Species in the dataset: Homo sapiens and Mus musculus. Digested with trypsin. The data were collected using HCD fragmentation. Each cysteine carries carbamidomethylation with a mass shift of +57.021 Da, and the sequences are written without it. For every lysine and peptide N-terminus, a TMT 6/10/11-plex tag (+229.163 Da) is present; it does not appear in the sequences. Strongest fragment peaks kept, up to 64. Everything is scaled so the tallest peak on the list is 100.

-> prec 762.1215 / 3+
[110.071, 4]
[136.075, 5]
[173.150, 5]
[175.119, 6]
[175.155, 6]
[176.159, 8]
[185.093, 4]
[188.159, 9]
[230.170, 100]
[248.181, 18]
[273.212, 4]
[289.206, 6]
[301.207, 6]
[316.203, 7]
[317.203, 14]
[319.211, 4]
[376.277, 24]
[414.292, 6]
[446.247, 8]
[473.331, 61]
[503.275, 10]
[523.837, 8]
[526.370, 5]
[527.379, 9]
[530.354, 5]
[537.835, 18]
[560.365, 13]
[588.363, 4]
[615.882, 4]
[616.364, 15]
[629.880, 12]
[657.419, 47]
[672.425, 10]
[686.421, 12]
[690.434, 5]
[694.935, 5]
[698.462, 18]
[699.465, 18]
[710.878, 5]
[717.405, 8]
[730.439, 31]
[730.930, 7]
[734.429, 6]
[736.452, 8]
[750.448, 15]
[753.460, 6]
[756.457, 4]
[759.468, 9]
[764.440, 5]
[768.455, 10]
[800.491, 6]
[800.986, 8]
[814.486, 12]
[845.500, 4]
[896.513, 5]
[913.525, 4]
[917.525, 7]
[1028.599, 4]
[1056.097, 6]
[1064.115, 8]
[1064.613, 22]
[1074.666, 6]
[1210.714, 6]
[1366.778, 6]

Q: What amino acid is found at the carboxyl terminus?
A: That is lysine (K).

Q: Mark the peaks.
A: 376.277 [y1 +K], 473.331 [y2 +P], 560.365 [y3 +S], 657.419 [y4 +P], 913.525 [y6 +QQ], 1210.714 [y9 +PSL], 317.203 [b1 +S], 446.247 [b2 +E], 503.275 [b3 +G], 616.364 [b4 +I], 717.405 [b5 +T], 1074.666 [b6 +K], 537.835 [b6^2], 629.880 [b8^2 +PS], 686.421 [b9^2 +L], 750.448 [b10^2 +Q], 814.486 [b11^2 +Q], 768.455 [y5-NH3], 896.513 [y6-NH3], 289.206 [a1], 588.363 [a4], 756.457 [precursor-NH3^3], 230.170 [cleaved tag]

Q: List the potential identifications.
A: SEGITKPSLQQPSPK
Confidence: almost certain, 99%

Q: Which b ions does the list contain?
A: b1, b2, b3, b4, b5, b6, b8, b9, b10 and b11.

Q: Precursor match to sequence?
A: Theoretical m/z = 762.1208, thus error = +0.9 ppm.

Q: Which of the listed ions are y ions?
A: y1, y2, y3, y4, y6 and y9.

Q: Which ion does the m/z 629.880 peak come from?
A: The identity of the m/z 629.880 peak is b8^2: the first 8 residues (SEGITKPS), charge 2+.